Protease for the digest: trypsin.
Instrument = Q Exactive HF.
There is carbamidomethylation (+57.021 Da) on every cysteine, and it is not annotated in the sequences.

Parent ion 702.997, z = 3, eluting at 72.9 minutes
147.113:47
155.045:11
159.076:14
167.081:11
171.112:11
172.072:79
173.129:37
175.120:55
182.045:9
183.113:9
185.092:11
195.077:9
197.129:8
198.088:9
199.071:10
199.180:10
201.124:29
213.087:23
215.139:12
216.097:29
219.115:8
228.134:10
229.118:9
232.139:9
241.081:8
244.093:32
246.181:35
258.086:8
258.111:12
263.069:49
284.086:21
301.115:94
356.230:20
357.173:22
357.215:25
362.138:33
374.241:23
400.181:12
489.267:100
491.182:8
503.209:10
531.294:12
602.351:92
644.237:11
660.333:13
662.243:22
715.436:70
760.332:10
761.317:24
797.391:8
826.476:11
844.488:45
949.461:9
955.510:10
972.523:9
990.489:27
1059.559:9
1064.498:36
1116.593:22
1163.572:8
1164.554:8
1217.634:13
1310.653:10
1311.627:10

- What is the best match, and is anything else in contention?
  NGEVDM(ox)VETGSQELIDQVK (good, 90%)

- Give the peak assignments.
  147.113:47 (y(1))
155.045:11 (b(2)-NH3)
159.076:14 (internal TG)
167.081:11 (?)
171.112:11 (?)
172.072:79 (b(2))
173.129:37 (?)
175.120:55 (?)
182.045:9 (?)
183.113:9 (?)
185.092:11 (?)
195.077:9 (?)
197.129:8 (?)
198.088:9 (internal SQ-H2O)
199.071:10 (?)
199.180:10 (?)
201.124:29 (internal EV-CO)
213.087:23 (?)
215.139:12 (?)
216.097:29 (internal SQ)
219.115:8 (?)
228.134:10 (internal QV)
229.118:9 (internal EV)
232.139:9 (?)
241.081:8 (?)
244.093:32 (internal DQ)
246.181:35 (y(2))
258.086:8 (?)
258.111:12 (?)
263.069:49 (internal DM(ox))
284.086:21 (b(3)-NH3)
301.115:94 (b(3))
356.230:20 (y(3)-H2O)
357.173:22 (?)
357.215:25 (y(3)-NH3)
362.138:33 (internal VDM(ox))
374.241:23 (y(3))
400.181:12 (b(4))
489.267:100 (y(4))
491.182:8 (internal EVDM(ox))
503.209:10 (?)
531.294:12 (?)
602.351:92 (y(5))
644.237:11 (b(6)-H2O)
660.333:13 (?)
662.243:22 (b(6))
715.436:70 (y(6))
760.332:10 (?)
761.317:24 (b(7))
797.391:8 (?)
826.476:11 (y(7)-H2O)
844.488:45 (y(7))
949.461:9 (?)
955.510:10 (y(8)-NH3)
972.523:9 (y(8))
990.489:27 (?)
1059.559:9 (y(9))
1064.498:36 (?)
1116.593:22 (y(10))
1163.572:8 (?)
1164.554:8 (?)
1217.634:13 (y(11))
1310.653:10 (?)
1311.627:10 (?)

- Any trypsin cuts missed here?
  None.

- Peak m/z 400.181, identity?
  The ion observed at m/z 400.181 is b(4). It represents the first 4 residues (NGEV), charge 1+.